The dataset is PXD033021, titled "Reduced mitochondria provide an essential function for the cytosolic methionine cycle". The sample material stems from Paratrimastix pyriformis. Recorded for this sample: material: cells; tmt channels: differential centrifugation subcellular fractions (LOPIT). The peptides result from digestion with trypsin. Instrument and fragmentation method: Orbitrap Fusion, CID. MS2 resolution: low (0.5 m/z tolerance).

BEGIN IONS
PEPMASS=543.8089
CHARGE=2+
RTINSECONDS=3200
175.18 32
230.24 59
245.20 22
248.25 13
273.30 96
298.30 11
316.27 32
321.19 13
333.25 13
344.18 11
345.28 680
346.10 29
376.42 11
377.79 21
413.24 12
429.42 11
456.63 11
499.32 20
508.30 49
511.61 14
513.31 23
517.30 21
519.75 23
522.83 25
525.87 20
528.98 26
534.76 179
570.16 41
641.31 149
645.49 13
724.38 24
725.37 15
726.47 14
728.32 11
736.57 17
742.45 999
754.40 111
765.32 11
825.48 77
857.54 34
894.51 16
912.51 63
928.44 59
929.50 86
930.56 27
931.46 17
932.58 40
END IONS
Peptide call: [+229.1629]-DPGAAIASR (0.99)
Error: +0.0 ppm | Cleavages seen: 6 of 8 | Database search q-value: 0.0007 | Source protein: Phospholipase B-like (PAPYR_3662, A0ABQ8UPQ3) | Position in protein: 464-472 | Measured neutral mass: 1085.603 Da | Order not fixed by the main ion series: P2-A4
Fragment assignments:
y1	175.18
y5	517.30
y8	742.45
b1	345.28
b5	641.31
b6	754.40
b7	825.48
b8	912.51
y2-NH3	245.20
y3-NH3	316.27
y8-H2O	724.38
precursor-H2O++	534.76